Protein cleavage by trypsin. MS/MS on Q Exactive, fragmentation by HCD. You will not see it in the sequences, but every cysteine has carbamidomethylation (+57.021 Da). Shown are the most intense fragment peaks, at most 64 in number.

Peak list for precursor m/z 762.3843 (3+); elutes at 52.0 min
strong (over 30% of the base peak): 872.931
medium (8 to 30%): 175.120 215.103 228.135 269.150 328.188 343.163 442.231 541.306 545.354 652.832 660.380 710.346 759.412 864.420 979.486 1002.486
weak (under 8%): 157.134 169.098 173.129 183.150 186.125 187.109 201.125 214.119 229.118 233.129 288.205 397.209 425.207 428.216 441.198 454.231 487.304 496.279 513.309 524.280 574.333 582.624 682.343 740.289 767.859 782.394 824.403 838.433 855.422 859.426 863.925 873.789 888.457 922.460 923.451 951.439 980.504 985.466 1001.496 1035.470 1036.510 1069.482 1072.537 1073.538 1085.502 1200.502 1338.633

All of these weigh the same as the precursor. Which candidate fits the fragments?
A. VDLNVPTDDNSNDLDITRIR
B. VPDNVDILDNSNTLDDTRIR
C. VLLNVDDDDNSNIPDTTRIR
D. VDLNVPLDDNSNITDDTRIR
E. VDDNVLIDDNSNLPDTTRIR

VDLNVPLDDNSNITDDTRIR (D). Ion types: b and y; matched: 11 for A, 6 for B, 3 for C, 15 for D and 4 for E.

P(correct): 99%
Interpreted peaks: 175.120 (y1), 186.125 (NV-CO internal), 187.109 (a2), 201.125 (DL-CO internal), 214.119 (NV internal), 215.103 (b2), 228.135 (LN internal), 229.118 (DL internal), 288.205 (y2), 328.188 (b3), 343.163 (DLN internal), 425.207 (b4-NH3), 441.198 (PLDD internal), 442.231 (b4), 524.280 (b5-NH3), 541.306 (b5), 545.354 (y4), 652.832 (y11++), 660.380 (y5), 710.346 (y12++), 767.859 (y13++), 824.403 (y14++), 859.426 (y7-NH3), 863.925 (y15-H2O++), 864.420 (y15-NH3++), 872.931 (y15++), 922.460 (y16++), 979.486 (y17++)
Apparently also in the isolation window: GDRFSVGSGSPYAYGVLDSGYK, charge 3, m/z 761.36; its peaks: 454.231 (y4), 682.343 (y6), 838.433 (y8), 1001.496 (y9), 1072.537 (y10)